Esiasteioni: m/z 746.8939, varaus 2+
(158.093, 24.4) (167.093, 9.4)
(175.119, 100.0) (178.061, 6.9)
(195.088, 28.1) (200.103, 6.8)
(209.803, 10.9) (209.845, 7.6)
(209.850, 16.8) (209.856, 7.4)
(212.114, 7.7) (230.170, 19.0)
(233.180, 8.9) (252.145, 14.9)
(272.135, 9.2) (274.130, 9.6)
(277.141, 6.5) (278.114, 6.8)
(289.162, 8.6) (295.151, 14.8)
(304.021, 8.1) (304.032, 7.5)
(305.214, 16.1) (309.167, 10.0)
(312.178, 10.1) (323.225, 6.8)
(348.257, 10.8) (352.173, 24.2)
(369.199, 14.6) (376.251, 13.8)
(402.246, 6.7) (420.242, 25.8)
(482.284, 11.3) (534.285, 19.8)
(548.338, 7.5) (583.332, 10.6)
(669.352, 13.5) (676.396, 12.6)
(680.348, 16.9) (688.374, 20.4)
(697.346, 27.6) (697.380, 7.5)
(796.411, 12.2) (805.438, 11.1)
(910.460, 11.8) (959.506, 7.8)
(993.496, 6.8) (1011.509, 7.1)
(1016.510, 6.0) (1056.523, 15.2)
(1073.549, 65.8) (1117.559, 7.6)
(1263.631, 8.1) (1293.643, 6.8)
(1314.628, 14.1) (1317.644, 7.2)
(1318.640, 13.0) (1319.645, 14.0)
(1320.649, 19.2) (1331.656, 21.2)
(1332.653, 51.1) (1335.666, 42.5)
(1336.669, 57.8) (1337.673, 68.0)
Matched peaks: y1 +R (175.119); y2 +H (312.178); y3 +G (369.199); y4 +I (482.284); y5 +T (583.332); y6 +N (697.380); y8 +YV (959.506); y9 +N (1073.549); b1 +(tmtpro)-D (420.242); b2 +N (534.285); b3 +Y (697.346); b4 +V (796.411); b5 +N (910.460); b6 +T (1011.509); y1-NH3 (158.093); y2-NH3 (295.151); y3-NH3 (352.173); y6-NH3 (680.348); y9-NH3 (1056.523); b6-H2O (993.496); a3 (669.352); internal GH-CO (167.093); internal GH (195.088); internal NY (278.114); intact tag (305.214)
Likeliest peptide: (tmtpro)-DNYVNTIGHR (confident)
Modifications: a TMTpro tag on the N-terminus
Molecular formula: C58[13C]7H102N18[15N]2O20
Share of listed intensity explained: 46%
Bonds covered: 9 of 9
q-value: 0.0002
Organism: Rattus norvegicus
Order not shown by the fragments: none

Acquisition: The sample was prepared from Rattus norvegicus. For digestion, trypsin was used. Instrument: Q Exactive HF (fragmentation by HCD).